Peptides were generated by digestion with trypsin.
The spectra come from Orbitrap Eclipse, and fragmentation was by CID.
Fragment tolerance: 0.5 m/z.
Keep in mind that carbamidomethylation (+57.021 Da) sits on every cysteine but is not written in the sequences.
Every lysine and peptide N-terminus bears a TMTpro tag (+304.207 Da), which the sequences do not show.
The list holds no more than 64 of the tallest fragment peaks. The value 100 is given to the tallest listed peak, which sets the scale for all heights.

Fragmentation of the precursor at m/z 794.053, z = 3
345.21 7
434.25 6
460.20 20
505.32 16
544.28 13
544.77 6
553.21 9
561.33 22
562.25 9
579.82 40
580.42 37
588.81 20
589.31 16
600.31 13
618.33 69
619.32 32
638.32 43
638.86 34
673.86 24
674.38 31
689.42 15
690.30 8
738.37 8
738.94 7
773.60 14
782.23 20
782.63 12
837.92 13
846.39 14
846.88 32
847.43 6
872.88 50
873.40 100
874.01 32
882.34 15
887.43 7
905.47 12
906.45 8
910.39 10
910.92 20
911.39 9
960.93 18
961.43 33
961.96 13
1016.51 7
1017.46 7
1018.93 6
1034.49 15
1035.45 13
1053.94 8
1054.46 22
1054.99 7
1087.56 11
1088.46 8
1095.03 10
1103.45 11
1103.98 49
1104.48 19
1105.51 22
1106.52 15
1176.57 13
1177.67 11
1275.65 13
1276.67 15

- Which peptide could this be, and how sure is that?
  1. EAPGTEDTAVAEDTAGTDAVR, 99%

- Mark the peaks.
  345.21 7 y3
434.25 6 b1
460.20 20 y4
505.32 16 b2
544.28 13 y5-NH3 or y11-H2O++
544.77 6 n/a
553.21 9 n/a
561.33 22 y5
562.25 9 y5 13C
579.82 40 n/a
580.42 37 n/a
588.81 20 n/a
589.31 16 n/a
600.31 13 y6-H2O
618.33 69 y6
619.32 32 y6 13C
638.32 43 y13++ or b10++
638.86 34 n/a
673.86 24 b11++
674.38 31 n/a
689.42 15 y7
690.30 8 y7 13C
738.37 8 b12++
738.94 7 n/a
773.60 14 n/a
782.23 20 n/a
782.63 12 n/a
837.92 13 n/a
846.39 14 n/a
846.88 32 b14++
847.43 6 n/a
872.88 50 b15-H2O++
873.40 100 n/a
874.01 32 n/a
882.34 15 n/a
887.43 7 y9-H2O
905.47 12 y9
906.45 8 y9 13C
910.39 10 n/a
910.92 20 b16++
911.39 9 n/a
960.93 18 n/a
961.43 33 b17++
961.96 13 n/a
1016.51 7 y10-H2O
1017.46 7 y10-NH3
1018.93 6 b18++
1034.49 15 y10
1035.45 13 n/a
1053.94 8 n/a
1054.46 22 b19++
1054.99 7 n/a
1087.56 11 b8-H2O or y11-H2O
1088.46 8 n/a
1095.03 10 n/a
1103.45 11 n/a
1103.98 49 b20++
1104.48 19 n/a
1105.51 22 y11 or b8
1106.52 15 n/a
1176.57 13 b9
1177.67 11 b9 13C
1275.65 13 y13 or b10
1276.67 15 n/a

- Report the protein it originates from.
  Uncharacterized protein (KY5_5663, A0A291QG64), residues 13 to 33.

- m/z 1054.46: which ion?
  m/z 1054.46 is b19++: the first 19 residues (EAPGTEDTAVAEDTAGTDA), charge 2+.

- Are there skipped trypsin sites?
  Missed cleavages: none.

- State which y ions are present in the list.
  y3, y4, y5, y6, y7, y9 and y10.